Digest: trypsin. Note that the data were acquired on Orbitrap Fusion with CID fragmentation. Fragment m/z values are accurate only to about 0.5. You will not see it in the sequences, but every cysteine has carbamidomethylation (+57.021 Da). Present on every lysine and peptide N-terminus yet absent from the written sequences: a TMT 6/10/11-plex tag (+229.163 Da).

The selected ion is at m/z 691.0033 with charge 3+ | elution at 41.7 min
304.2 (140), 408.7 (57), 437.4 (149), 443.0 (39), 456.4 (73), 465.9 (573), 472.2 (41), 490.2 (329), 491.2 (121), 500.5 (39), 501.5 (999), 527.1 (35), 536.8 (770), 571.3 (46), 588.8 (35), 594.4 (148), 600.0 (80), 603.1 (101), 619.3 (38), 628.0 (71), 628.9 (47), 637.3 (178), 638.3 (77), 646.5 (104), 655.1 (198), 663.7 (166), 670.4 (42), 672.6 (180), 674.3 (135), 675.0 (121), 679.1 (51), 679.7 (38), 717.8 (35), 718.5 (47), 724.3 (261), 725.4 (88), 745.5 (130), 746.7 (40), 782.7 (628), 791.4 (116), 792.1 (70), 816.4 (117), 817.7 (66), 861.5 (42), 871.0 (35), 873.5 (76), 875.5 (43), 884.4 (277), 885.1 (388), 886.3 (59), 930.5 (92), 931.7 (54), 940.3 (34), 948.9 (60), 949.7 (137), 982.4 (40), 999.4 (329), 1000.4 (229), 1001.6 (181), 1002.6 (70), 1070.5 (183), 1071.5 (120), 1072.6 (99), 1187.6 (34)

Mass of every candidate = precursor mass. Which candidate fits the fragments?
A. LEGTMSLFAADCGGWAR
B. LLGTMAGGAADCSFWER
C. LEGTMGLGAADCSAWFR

B fits best. Number of matched b and y ions: 1 for A, 21 for B and 2 for C.

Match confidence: 0.99
Peak assignments: y2 = 304.2, b7++ = 437.4, b2 = 456.4, b8++ = 465.9, y3-H2O = 472.2, y3 = 490.2, y3 M+1 = 491.2, b9++ = 501.5, b10++ = 536.8, y9++ = 571.3, b11++ = 594.4, y10++ = 600.0, y4 = 637.3, y4 M+1 = 638.3, y12++ = 663.7, b12++ = 674.3, b13++ = 717.8, y5 = 724.3, y5 M+1 = 725.4, b5 = 745.5, b14-H2O++ = 782.7, b14++ = 791.4, b6 = 816.4, b7 = 873.5, b15-H2O++ = 875.5, y6 = 884.4, b8 = 930.5, b16++ = 948.9, y7-NH3 = 982.4, y7 = 999.4, y7 M+1 = 1000.4, y8 = 1070.5, y8 M+1 = 1071.5, b11 = 1187.6